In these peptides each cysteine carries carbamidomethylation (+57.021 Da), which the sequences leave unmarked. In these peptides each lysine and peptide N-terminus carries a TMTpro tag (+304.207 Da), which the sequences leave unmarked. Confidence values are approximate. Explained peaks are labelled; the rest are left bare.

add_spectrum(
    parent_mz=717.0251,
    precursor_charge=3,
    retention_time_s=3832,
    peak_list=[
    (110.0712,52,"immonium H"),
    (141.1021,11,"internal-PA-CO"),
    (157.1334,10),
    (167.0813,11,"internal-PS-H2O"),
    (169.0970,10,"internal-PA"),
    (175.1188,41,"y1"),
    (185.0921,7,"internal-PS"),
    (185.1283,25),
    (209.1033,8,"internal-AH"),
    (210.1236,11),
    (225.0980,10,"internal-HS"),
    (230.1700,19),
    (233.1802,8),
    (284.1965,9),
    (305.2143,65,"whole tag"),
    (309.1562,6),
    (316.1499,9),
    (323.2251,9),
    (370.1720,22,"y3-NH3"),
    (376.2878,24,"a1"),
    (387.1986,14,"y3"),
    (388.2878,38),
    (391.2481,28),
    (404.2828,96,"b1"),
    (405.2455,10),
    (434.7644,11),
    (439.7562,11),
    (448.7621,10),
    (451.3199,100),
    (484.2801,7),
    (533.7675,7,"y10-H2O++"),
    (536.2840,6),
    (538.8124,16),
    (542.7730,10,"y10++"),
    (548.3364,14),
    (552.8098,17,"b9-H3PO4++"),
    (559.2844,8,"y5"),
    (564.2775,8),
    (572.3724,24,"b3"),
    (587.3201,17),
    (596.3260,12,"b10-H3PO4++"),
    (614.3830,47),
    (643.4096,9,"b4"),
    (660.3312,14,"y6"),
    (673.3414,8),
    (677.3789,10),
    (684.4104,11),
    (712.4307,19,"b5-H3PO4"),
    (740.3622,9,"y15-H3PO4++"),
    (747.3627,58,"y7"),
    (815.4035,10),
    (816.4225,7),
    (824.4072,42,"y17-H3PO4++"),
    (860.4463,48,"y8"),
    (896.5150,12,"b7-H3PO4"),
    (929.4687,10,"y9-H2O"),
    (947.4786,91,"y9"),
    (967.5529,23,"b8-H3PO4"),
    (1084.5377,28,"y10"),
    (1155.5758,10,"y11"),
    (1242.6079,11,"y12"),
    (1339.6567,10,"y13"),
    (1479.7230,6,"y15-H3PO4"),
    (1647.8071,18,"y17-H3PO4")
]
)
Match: VPAAS[Phospho]PSAHSISTATPDR, 99%
Formula: C82[13C]7H147N24[15N]2O33P
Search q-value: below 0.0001
Protein: Serine/threonine-protein kinase MARK1 (MARK1, Q9P0L2)
Location: 584-601
Protein's organism: Homo sapiens
Neutral mass: 2148.053 Da
Residues whose order the peaks leave open: P2-A3, A14-T15, P16-D17

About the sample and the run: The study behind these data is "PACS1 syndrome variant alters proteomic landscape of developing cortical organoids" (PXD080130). Sample: Homo sapiens. Sample details: material: cortical organoids. Digested with trypsin. Setup: Orbitrap Fusion Lumos, HCD.